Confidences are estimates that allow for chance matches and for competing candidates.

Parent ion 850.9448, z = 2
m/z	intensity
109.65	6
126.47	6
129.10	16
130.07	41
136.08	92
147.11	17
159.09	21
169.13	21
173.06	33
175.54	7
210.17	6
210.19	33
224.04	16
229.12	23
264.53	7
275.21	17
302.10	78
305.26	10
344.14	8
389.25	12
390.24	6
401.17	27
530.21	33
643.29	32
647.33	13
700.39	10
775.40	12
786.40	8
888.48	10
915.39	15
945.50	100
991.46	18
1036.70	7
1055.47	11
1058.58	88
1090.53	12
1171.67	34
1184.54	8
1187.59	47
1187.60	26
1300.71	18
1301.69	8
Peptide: GDEVEIIGLQEENKK - 90%
Formula: C72H121N19O28
Monoisotopic mass: 1699.8628 Da
Explained intensity: 56%
Bonds covered: 11 of 14
Species: Bacillus subtilis
Precursor neutral mass: 1699.875 Da
Cleavage: one end was not made by the enzyme
Assigned peaks:
y8 945.50
y9 1058.58
b3 302.10
y10 1171.67
b5 530.21
b2 173.06
b6 643.29
b4 401.17
EV internal 229.12
y11 1300.71
y1 147.11
y2 275.21
y1-H2O 129.10
y3 389.25
y6 775.40
y7 888.48
y12^2 700.39
DEV internal 344.14

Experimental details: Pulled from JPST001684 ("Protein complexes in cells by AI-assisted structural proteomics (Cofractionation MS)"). Sampled organism(s): Bacillus subtilis subsp. subtilis str. 168. Sample details: strain: 168. Digested with trypsin. Instrument for these spectra: Q Exactive.